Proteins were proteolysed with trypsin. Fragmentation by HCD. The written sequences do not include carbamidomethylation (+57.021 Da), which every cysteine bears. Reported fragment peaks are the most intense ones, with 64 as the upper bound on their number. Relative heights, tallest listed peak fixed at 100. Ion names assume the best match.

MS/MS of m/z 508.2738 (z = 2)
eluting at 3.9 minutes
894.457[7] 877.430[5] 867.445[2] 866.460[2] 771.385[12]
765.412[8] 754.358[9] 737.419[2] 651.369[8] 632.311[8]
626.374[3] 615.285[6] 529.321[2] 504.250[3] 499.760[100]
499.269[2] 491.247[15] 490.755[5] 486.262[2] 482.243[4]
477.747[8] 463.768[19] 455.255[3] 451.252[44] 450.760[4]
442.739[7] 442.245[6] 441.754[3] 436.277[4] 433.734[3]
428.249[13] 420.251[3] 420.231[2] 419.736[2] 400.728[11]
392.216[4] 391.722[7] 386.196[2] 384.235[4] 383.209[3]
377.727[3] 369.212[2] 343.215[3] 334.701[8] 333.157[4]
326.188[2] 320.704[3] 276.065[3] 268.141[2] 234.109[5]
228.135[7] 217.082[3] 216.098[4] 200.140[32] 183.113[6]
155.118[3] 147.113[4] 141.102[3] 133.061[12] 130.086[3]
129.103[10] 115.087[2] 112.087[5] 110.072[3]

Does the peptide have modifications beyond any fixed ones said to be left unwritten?
None to report.

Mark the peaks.
133.061 is y1 +N; 234.109 is y2 +T; 504.250 is y4 +RN; 632.311 is y5 +Q; 451.252 is y7²⁺ +LR; 228.135 is b2 +NL; 384.235 is b3 +R; 334.701 is b5²⁺ +QR; 391.722 is b6²⁺ +N; 442.245 is b7²⁺ +T; 216.098 is y2-H2O; 217.082 is y2-NH3; 615.285 is y5-NH3; 771.385 is y6-NH3; 386.196 is y6-NH3²⁺; 442.739 is y7-NH3²⁺; 651.369 is b5-NH3; 326.188 is b5-NH3²⁺; 765.412 is b6-NH3; 383.209 is b6-NH3²⁺; 866.460 is b7-NH3; 433.734 is b7-NH3²⁺; 200.140 is a2; 499.269 is parent-H2O²⁺; 499.760 is parent-NH3²⁺; 112.087 is imm. R-NH3

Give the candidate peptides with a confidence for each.
NLRQRNTN
Reliability: secure

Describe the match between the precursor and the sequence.
Calculated m/z: 508.2732; error: +1.1 ppm.